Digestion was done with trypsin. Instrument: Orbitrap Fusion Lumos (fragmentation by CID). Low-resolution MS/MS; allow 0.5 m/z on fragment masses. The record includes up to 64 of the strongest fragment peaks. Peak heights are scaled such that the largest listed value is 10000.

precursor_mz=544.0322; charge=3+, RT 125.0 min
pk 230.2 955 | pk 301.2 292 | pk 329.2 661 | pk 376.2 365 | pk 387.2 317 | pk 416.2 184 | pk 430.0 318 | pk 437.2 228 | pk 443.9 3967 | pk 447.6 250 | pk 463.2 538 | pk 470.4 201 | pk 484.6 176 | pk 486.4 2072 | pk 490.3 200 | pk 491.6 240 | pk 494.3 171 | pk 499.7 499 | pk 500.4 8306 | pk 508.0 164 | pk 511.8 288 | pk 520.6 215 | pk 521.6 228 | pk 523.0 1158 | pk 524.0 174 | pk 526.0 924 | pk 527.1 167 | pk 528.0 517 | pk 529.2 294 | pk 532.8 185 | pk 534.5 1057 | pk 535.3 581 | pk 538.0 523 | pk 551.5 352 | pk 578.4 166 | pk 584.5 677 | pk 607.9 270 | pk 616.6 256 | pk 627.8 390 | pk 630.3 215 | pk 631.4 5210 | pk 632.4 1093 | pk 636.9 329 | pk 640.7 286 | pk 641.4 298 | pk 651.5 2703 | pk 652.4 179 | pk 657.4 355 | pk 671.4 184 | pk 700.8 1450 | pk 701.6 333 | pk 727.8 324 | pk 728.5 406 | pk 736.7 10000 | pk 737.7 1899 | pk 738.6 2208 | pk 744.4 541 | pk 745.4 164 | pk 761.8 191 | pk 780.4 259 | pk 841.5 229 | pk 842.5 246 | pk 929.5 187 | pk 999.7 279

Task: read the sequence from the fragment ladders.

Precursor: m/z 544.0322; charge: 3+; neutral mass: 1629.075 Da.

y series read C-terminus first; origin at water plus a proton (19.018):
y1 376.2: +357.2 = K(+229.16)
y2 463.2: +87.0 = S
y3 534.5: +71.3 = A
y4 631.4: +96.9 = P
y5 744.4: +113.0 = L/I
MH+ - last y ion: 885.7 = an unassigned stretch

b ions read from the N-terminal end; the starting point is a proton (1.007):
b1 329.2: +328.2 = V with the terminal +229.16
b2 416.2: +87.0 = S
b? 999.7: +583.5 = an unassigned stretch

Given the precursor mass, the b ion at 416.2 and the y ion at 744.4 break bonds that are 470.5 apart: a gap, perhaps K(+229.16) + L/I

Reading, N- to C-terminus: [TMT6plex]-VS[470.5]LPASK[TMT6plex] (unresolved stretches are given as masses). Mass does not tell L from I, so L stands for either.

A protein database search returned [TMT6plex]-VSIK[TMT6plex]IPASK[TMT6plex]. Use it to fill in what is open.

- IK[TMT6plex]: calculated 470.342, observed 470.5
Peptide mass: 1629.080 Da (calculated).

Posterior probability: 99%
Marked peaks: y1 376.2; y2 463.2; y3 534.5; y4 631.4; y5 744.4; y6++ 551.5; y7++ 607.9; y8++ 651.5; b1 329.2; b2 416.2; b4++ 443.9; b5 999.7; b5++ 500.4; b7++ 584.5; a1 301.2; y4 isotope 632.4; y5 isotope 745.4